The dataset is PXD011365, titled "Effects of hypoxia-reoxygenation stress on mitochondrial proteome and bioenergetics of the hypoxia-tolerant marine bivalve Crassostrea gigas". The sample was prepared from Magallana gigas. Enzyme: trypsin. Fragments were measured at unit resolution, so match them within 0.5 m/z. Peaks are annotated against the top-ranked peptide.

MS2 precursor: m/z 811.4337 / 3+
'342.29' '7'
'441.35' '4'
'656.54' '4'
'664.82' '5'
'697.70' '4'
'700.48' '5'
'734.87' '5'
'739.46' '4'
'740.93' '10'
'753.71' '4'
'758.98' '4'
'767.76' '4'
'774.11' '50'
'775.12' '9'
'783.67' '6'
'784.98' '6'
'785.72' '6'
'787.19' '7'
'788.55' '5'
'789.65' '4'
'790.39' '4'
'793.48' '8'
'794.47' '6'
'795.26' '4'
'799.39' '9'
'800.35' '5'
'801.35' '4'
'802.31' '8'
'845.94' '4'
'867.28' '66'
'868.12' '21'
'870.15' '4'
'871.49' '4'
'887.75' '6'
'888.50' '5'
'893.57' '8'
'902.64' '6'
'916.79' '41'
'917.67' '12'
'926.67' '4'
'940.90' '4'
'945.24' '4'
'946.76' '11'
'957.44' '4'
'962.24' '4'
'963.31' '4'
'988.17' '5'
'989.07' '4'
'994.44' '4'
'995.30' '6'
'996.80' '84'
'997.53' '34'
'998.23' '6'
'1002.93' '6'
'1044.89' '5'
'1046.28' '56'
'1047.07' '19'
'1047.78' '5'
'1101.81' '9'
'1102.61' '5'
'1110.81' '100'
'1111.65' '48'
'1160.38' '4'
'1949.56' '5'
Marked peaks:
- b3, 342.29
- b4, 441.35
- y17+++, 664.82
- b6, 700.48
- y19+++, 740.93
- y14++, 774.11
- y15++, 867.28
- b15-H2O++, 871.49
- y16++, 916.79
- b17++, 957.44
- y17++, 996.80
- y18++, 1046.28
- y19-H2O++, 1101.81
- y19++, 1110.81
- y20++, 1160.38
Candidate peptides:
* IVEVC(cam)VWPALLLHDNGPLVC(cam)K (almost certain, 99%)
Calculated monoisotopic mass: 2431.2756 Da; Share of listed intensity explained: 55%; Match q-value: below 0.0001; Order taken from the database: P8-P17, L18-K21